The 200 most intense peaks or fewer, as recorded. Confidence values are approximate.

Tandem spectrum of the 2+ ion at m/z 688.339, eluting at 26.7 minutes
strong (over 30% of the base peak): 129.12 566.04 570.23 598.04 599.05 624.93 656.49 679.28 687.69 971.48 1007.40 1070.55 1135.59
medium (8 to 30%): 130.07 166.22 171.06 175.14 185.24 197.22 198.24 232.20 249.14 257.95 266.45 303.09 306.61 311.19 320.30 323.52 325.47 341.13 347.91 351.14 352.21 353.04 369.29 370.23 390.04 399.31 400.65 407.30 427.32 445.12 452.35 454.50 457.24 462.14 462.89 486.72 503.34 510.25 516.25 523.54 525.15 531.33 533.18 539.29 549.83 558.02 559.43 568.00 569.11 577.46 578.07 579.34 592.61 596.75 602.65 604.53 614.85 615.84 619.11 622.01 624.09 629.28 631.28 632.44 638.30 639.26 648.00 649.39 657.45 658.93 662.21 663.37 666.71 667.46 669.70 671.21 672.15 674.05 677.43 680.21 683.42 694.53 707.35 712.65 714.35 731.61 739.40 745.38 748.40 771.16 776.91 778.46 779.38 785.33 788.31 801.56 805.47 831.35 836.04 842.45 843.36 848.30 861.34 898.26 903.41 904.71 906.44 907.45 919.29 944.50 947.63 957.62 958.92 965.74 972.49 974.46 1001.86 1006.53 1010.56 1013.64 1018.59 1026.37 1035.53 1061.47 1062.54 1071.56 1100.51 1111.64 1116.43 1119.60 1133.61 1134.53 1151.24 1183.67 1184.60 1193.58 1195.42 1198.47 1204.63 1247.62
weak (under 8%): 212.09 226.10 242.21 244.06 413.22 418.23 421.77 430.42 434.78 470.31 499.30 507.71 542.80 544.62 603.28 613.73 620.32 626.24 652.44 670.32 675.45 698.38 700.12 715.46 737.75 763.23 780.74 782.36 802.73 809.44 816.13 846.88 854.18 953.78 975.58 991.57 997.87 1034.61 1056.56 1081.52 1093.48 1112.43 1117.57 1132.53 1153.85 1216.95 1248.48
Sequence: KIVEQM[+15.9949]DM[+15.9949]PPR
Chance of being right: 99%
Modifications: oxidation on M6 and oxidation on M8; Elemental formula: C57H98N16O19S2; Calculated mass: 1374.6636 Da; Matched intensity: 11%; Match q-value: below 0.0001; Order taken from the database: V3-E4, Q5-M6
Assigned peaks: {"175.14": "y1", "242.21": "b2", "369.29": "y3", "452.35": "b4-H2O", "470.31": "b4", "499.30": "y4-NH3", "516.25": "y4", "631.28": "y5", "632.44": "y5 M+1", "679.28": "p-H2O^2+", "745.38": "b6", "906.44": "y7", "1007.40": "b8", "1134.53": "y9", "1247.62": "y10", "1248.48": "y10 M+1"}

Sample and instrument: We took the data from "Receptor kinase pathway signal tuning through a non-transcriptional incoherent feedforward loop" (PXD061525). Sample organism: Arabidopsis thaliana. Experimental condition: treatment: CLE45 peptide; material: roots; dose: 20 nM; time: 3 h treatment; extract: anti-GFP immunoprecipitate, gel lane 15-250 kDa. Proteolysis: trypsin. Measured on Orbitrap Fusion. Fragments were measured at unit resolution, so match them within 0.5 m/z.